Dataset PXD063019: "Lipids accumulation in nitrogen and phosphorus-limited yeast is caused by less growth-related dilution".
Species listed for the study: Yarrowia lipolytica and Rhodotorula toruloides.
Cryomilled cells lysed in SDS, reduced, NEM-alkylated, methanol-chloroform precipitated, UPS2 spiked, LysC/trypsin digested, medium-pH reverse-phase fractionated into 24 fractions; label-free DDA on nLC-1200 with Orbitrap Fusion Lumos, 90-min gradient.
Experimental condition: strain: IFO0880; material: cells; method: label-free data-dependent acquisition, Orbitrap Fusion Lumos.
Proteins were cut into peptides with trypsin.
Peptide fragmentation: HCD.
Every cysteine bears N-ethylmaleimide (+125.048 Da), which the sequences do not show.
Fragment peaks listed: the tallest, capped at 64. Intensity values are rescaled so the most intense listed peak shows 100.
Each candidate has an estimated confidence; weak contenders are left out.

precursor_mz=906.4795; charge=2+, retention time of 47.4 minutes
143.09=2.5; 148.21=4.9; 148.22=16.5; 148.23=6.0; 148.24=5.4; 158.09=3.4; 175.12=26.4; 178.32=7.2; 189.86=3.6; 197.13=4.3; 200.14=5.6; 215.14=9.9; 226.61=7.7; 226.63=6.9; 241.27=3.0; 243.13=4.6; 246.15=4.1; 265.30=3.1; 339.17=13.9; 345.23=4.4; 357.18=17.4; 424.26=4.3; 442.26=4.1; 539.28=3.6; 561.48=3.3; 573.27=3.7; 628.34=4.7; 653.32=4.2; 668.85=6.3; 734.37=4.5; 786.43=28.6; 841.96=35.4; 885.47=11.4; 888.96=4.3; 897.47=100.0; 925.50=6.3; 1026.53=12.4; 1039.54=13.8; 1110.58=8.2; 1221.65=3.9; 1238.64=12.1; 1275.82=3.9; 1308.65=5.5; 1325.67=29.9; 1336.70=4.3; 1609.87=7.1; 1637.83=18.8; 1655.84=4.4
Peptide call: ELNISQANRPVNMVAR 0.99
Modified residues: none | Bond coverage: 9 of 15 | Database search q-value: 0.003 | Precursor neutral mass: 1810.944 Da
Interpreted peaks:
143.09=2.5 [?]; 148.21=4.9 [?]; 148.22=16.5 [?]; 148.23=6.0 [?]; 148.24=5.4 [?]; 158.09=3.4 [y1-NH3]; 175.12=26.4 [y1]; 178.32=7.2 [?]; 189.86=3.6 [?]; 197.13=4.3 [internal-PV]; 200.14=5.6 [?]; 215.14=9.9 [a2]; 226.61=7.7 [?]; 226.63=6.9 [?]; 241.27=3.0 [?]; 243.13=4.6 [b2]; 246.15=4.1 [y2]; 265.30=3.1 [?]; 339.17=13.9 [b3-H2O]; 345.23=4.4 [y3]; 357.18=17.4 [b3]; 424.26=4.3 [?]; 442.26=4.1 [?]; 539.28=3.6 [b5-H2O]; 561.48=3.3 [?]; 573.27=3.7 [?]; 628.34=4.7 [y11++]; 653.32=4.2 [?]; 668.85=6.3 [b12++]; 734.37=4.5 [b13++]; 786.43=28.6 [y7]; 841.96=35.4 [y15++]; 885.47=11.4 [?]; 888.96=4.3 [?]; 897.47=100.0 [prec-H2O++]; 925.50=6.3 [y8-NH3]; 1026.53=12.4 [b9]; 1039.54=13.8 [y9-NH3]; 1110.58=8.2 [y10-NH3]; 1221.65=3.9 [?]; 1238.64=12.1 [y11-NH3]; 1275.82=3.9 [?]; 1308.65=5.5 [?]; 1325.67=29.9 [y12-NH3]; 1336.70=4.3 [b12]; 1609.87=7.1 [?]; 1637.83=18.8 [b15]; 1655.84=4.4 [?]